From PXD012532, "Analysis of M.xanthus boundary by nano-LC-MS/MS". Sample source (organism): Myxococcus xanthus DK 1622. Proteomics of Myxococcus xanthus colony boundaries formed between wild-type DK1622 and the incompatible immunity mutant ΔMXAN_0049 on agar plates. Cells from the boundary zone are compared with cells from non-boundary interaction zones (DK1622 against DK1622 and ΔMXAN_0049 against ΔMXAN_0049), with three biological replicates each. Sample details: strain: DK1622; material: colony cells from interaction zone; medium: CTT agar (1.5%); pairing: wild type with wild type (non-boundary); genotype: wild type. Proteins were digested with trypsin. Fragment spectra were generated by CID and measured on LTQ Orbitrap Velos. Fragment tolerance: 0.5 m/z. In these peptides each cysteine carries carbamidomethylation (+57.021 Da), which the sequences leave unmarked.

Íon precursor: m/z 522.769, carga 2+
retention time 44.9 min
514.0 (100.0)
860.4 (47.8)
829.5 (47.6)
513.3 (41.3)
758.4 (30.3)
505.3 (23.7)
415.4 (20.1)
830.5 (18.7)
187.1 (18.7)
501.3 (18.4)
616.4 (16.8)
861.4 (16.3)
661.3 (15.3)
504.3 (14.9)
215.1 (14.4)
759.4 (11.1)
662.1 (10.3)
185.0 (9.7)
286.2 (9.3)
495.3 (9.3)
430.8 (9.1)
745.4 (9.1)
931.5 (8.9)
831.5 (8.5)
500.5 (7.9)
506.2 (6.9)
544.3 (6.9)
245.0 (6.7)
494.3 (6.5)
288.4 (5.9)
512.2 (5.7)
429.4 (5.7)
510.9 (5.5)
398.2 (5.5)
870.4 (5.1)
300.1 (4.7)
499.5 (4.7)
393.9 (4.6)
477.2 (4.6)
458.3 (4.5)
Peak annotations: {"185.0": "b2", "288.4": "y2", "300.1": "b3", "429.4": "b4", "430.8": "y8^2+", "501.3": "y5", "514.0": "parent-H2O^2+", "544.3": "b5", "616.4": "y6", "745.4": "y7", "860.4": "y8", "861.4": "y8 13C", "870.4": "b9", "931.5": "y9"}
Best match: LADEDGGVIR
Match confidence: firm, 99%
Lower-ranked matches: none
Molecular formula: C43H73N13O17
Monoisotopic mass: 1043.5247 Da
Explained intensity: 43%
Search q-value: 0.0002
From protein: Phytase (MXAN_5326, Q1D1J7)
Observed mass: 1043.523 Da
Order taken from the database: G6-V8